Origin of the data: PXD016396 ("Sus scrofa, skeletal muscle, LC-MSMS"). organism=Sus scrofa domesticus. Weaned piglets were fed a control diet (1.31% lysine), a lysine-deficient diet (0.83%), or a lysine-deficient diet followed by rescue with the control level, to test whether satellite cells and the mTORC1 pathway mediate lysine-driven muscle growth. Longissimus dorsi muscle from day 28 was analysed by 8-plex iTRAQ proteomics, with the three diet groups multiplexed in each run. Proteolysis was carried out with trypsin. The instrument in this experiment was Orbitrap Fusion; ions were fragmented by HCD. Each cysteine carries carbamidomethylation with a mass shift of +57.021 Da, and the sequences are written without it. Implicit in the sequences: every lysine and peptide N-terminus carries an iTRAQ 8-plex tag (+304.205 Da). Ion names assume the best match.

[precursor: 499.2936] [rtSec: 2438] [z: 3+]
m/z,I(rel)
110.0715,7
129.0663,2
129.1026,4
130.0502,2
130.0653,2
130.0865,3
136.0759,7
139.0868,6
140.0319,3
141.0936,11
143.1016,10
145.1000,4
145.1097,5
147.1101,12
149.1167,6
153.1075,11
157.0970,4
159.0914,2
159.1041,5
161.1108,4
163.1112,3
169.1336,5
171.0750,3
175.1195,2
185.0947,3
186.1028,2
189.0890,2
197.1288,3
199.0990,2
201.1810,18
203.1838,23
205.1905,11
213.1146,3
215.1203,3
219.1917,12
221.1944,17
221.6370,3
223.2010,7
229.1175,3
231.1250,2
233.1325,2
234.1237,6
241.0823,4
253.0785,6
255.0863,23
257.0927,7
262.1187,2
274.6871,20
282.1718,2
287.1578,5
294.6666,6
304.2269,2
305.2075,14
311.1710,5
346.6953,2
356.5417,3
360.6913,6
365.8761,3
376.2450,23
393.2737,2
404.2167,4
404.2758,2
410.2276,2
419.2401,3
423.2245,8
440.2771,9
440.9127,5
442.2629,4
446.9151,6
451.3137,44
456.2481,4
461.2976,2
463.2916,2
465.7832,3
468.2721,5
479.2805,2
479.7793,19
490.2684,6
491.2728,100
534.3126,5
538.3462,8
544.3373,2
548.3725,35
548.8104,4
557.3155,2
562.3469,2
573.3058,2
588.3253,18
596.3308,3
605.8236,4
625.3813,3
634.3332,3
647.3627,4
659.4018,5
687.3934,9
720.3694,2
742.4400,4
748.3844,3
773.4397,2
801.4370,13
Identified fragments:
y2^2	274.6871
internal PVN	311.1710
b1	376.2450
y1	451.3137
b2	491.2728
y2	548.3725
b3	588.3253
a4	659.4018
b4	687.3934
a5	773.4397
b5	801.4370
Rank 1: ADPVNFPK
Assignment confidence: 99%
Calculated monoisotopic mass: 1494.8656 Da | Precursor mass error: -4.4 ppm | Share of listed intensity explained: 37% | Bonds covered: 7 of 7 | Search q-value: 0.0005 | Termini: one end was not made by the enzyme | Order not fixed by the main ion series: none